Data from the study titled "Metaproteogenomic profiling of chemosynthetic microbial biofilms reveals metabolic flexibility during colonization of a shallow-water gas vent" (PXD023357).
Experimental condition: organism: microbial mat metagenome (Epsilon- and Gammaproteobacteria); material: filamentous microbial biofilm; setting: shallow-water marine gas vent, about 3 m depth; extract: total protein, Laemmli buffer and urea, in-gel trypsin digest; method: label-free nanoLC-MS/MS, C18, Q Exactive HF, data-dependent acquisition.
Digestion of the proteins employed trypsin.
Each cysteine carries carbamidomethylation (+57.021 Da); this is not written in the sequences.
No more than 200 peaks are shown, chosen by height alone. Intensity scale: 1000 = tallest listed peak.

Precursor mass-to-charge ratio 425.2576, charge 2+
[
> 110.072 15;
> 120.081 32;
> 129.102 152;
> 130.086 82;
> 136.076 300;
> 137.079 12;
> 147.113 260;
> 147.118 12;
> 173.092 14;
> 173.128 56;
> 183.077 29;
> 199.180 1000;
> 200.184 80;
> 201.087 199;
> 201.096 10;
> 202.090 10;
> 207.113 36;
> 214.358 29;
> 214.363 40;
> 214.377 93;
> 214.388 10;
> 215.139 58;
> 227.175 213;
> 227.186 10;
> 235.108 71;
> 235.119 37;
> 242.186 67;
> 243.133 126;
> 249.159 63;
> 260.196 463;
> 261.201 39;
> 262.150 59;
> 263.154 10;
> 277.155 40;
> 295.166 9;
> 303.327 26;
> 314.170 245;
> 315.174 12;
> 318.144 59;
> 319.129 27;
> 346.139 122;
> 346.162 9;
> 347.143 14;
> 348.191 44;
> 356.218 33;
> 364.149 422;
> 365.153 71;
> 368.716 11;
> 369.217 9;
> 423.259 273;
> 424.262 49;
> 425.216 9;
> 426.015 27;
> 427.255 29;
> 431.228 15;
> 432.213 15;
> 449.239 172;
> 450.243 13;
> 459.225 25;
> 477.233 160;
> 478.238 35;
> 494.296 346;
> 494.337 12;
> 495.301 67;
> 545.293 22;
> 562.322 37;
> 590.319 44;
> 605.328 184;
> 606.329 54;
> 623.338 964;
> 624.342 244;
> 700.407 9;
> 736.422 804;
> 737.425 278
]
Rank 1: ILEAYLK, secure
PTMs: none
Mass error: -0.1 ppm
Explained intensity: 90%
Fragment assignments: y(1) at 147.113; y(2) at 260.196; y(3) at 423.259; y(4) at 494.296; y(5) at 623.338; y(6) at 736.422; y(6) 2+ at 368.716; b(2) at 227.175; b(3) at 356.218; b(4) at 427.255; b(5) at 590.319; y(1)-H2O at 129.102; y(1)-NH3 at 130.086; y(2)-H2O at 242.186; y(5)-H2O at 605.328; a(2) at 199.180; a(5) at 562.322; internal EA-CO at 173.092; internal EA-H2O at 183.077; internal EA at 201.087; internal AY-CO at 207.113; internal LE-CO at 215.139; internal AY at 235.108; internal LE at 243.133; internal YL-CO at 249.159; internal YL at 277.155; internal LEA at 314.170; internal EAY-H2O at 346.139; internal AYL at 348.191; internal EAY at 364.149; internal LEAY at 477.233; imm. Y at 136.076; imm. Y M+1 at 137.079; a(2) M+1 at 200.184; internal EA M+1 at 202.090; y(2) M+1 at 261.201; internal LEA M+1 at 315.174; internal EAY-H2O M+1 at 347.143; internal EAY M+1 at 365.153; y(6) 2+ M+1 at 369.217; y(3) M+1 at 424.262; internal LEAY M+1 at 478.238; y(4) M+1 at 495.301; y(5)-H2O M+1 at 606.329; y(5) M+1 at 624.342; y(6) M+1 at 737.425